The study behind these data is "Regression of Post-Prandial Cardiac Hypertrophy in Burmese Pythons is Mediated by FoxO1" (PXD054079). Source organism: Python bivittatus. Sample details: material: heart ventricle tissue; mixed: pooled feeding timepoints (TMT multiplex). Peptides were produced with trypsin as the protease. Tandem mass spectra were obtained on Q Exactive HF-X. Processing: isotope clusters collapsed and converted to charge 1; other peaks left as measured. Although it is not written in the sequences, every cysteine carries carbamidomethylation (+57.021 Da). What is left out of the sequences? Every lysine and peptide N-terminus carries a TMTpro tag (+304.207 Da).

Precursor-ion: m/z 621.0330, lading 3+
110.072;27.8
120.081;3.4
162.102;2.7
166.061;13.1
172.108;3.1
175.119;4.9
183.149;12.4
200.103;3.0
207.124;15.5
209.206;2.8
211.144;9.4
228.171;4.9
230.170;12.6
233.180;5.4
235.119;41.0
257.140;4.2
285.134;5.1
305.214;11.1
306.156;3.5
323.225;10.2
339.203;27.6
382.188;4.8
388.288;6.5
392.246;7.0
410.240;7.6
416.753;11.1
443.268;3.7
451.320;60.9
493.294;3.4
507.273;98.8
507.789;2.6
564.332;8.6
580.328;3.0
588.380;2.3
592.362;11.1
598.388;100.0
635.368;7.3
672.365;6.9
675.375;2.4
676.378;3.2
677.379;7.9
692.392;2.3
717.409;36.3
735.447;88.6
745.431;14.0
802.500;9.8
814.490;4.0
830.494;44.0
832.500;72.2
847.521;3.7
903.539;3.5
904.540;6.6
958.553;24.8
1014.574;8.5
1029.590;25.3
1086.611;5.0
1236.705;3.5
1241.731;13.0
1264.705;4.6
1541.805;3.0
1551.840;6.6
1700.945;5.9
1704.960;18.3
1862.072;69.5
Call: SDIPIQAPHFK - confident
PTMs: only the fixed ones
Formula: C74[13C]14H139N17[15N]4O22
Calculated monoisotopic mass: 1860.0755 Da
Precursor error: +0.9 ppm
Matched intensity: 77%
Backbone bonds with an ion: 10 of 10
Measured neutral mass: 1860.077 Da
Residues the ladder does not order: none
Interpreted peaks: 598.388 y2 | 507.273 b2 | 735.447 y3 | 832.500 y4 | 451.320 y1 | 830.494 b5 | 235.119 int. PH | 717.409 b4 | 110.072 Imm-H | 339.203 int. PIQ | 1029.590 b7 | 958.553 b6 | 207.124 int. PH-CO | 1241.731 y8 | 183.149 int. IP-CO | 305.214 whole tag | 592.362 a3 | 416.753 y4(2+) | 802.500 a5 | 211.144 int. IP | 564.332 y7-NH3(2+) | 1014.574 y6-NH3 | 410.240 int. PIQA | 392.246 b1 | 285.134 int. HF | 382.188 int. PHF | 257.140 int. HF-CO | 814.490 y4-H2O | 306.156 int. APH | 903.539 y5 | 120.081 Imm-F | 172.108 int. QA-CO | 200.103 int. QA | 507.789 y6-NH3(2+)